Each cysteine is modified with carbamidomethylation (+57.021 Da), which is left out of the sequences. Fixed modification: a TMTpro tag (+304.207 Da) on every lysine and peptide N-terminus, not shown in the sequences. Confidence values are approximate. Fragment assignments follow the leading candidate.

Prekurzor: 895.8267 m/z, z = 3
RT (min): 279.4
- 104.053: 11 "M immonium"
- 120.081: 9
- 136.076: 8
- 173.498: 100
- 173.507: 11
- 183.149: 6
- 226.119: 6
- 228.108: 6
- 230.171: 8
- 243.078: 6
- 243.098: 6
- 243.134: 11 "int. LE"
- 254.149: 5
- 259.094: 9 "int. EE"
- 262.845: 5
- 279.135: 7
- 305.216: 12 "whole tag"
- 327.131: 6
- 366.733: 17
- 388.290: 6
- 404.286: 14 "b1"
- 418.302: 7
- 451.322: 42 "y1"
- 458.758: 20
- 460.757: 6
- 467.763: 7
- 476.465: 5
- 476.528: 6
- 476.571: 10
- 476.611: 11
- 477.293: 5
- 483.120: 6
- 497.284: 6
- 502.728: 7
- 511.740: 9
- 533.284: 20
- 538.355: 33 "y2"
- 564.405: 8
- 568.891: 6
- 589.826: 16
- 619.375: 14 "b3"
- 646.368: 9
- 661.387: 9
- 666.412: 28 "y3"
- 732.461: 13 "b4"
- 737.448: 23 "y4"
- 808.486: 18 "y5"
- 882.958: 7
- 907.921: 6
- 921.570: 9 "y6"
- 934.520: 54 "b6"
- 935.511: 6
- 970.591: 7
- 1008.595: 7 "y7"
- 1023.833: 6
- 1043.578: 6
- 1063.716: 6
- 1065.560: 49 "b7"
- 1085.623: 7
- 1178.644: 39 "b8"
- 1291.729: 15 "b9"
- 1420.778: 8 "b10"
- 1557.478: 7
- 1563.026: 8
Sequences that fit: {"VSQISDMILEEQSLAAQSK": 0.99}
Calculated mass: 2684.4552 Da | Precursor error: +1.2 ppm | Matched intensity: 47% | Backbone bonds with an ion: 15 of 18 | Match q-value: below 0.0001 | Protein match: Kinesin-like protein KIF11 (Kif11, Q6P9P6) | Protein's organism: Mus musculus | Stretches of unproven order: S2-Q3, S5-D6, E11-Q12

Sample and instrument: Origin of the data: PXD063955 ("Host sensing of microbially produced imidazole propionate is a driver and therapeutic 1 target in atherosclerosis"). Species: Mus musculus. Digestion enzyme: trypsin. Acquisition details: instrument Orbitrap Fusion, fragmentation HCD.